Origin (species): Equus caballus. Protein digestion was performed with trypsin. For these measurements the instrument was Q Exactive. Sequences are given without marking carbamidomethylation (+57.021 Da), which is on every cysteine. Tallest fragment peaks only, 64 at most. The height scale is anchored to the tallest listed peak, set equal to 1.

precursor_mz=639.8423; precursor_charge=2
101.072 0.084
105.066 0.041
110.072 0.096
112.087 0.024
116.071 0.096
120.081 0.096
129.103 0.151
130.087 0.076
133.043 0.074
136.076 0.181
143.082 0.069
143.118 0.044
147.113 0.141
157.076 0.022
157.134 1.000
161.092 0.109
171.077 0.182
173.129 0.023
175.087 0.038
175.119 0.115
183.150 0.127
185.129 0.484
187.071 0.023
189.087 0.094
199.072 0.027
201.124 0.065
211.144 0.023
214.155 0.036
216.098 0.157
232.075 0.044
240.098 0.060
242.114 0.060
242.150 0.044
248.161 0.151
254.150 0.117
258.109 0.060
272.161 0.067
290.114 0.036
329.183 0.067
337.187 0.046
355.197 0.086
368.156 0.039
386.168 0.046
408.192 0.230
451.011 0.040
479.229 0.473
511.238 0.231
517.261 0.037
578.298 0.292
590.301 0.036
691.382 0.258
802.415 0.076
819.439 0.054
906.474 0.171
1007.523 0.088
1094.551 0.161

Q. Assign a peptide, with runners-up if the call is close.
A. ALSTSQLVACTK
Confidence: 0.99

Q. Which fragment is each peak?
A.
- 147.11: y1+
- 248.16: y2+
- 408.19: y3+
- 479.23: y4+
- 578.30: y5+
- 691.38: y6+
- 819.44: y7+
- 906.47: y8+
- 1007.52: y9+
- 1094.55: y10+
- 185.13: b2+
- 272.16: b3+
- 129.10: y1-H2O+
- 130.09: y1-NH3+
- 337.19: y6-H2O++
- 802.42: y7-NH3+
- 254.15: b3-H2O+
- 355.20: b4-H2O+
- 157.13: a2+
- 161.09: internal-ST-CO
- 171.08: internal-ST-H2O
- 173.13: internal-LS-CO
- 189.09: internal-ST
- 201.12: internal-LS
- 214.16: internal-QL-CO
- 216.10: internal-SQ
- 232.08: internal-AC
- 242.15: internal-QL
- 329.18: internal-SQL
- 101.07: imm(Q)
- 133.04: imm(C(cam))

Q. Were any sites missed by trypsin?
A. None were missed.

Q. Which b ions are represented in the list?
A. b2 and b3.

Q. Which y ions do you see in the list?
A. y1, y2, y3, y4, y5, y6, y7, y8, y9 and y10.

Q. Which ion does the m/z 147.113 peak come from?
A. m/z 147.113 = y1+; the last residue (K), charge 1+.